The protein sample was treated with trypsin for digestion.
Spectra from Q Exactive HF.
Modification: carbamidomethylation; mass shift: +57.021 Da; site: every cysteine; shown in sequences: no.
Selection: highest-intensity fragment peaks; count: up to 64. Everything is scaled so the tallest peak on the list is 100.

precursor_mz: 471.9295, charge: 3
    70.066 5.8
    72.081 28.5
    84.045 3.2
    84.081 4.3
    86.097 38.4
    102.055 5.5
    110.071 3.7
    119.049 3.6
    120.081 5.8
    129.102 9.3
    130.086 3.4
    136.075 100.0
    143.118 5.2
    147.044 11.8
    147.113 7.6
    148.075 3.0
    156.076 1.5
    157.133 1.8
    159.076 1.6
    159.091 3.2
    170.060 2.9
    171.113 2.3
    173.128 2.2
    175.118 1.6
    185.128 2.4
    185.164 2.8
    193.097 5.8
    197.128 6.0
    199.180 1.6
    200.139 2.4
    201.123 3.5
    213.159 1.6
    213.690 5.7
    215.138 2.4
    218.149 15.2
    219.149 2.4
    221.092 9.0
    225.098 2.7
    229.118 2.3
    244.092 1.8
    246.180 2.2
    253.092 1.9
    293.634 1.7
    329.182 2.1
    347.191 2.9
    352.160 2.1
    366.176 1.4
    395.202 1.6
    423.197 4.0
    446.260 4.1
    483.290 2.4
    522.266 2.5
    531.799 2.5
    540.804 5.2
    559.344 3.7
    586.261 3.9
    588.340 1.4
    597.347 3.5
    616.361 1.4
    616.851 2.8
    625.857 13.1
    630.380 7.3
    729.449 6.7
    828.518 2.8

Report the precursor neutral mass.
Result 1412.767 Da; calc: (m/z − 1.00728) × 3.

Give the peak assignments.
ion	m/z
y1+ +K	147.113
y2+ +A	218.149
y3+ +E	347.191
y4+ +V	446.260
y5+ +L	559.344
y6+ +A	630.380
y7+ +V	729.449
y8+ +V	828.518
y9++ +H	483.290
y10++ +N(+0.98)	540.804
y11++ +L	597.347
y12++ +G	625.857
b2+ +YG	221.092
b5+ +LN(+0.98)H	586.261
b5++	293.634
y1-H2O+	129.102
y1-NH3+	130.086
y2-H2O+	200.139
y2-NH3+	201.123
y3-H2O+	329.182
y10-H2O++	531.799
y11-H2O++	588.340
y12-H2O++	616.851
a2+	193.097
internal GL-CO	143.118
internal AL-CO	157.133
internal GL	171.113
internal AL	185.128
internal LV-CO	185.164
internal LV	213.159
internal N(+0.98)H-CO	225.098
internal LN(+0.98)	229.118
internal N(+0.98)H	253.092
internal N(+0.98)HV	352.160
internal LN(+0.98)H	366.176
internal GLN(+0.98)H	423.197
immonium V	72.081
immonium E-H2O	84.045
immonium K-NH3	84.081
immonium L/I	86.097
immonium E	102.055
immonium H	110.071
immonium Y	136.075

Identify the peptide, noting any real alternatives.
YGLN(+0.98)HVVALVEAK - very strong

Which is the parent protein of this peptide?
60S ribosomal protein L8 (CNAG_05555, J9VX05), residues 136 to 148.

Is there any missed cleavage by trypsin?
Missed sites: 0.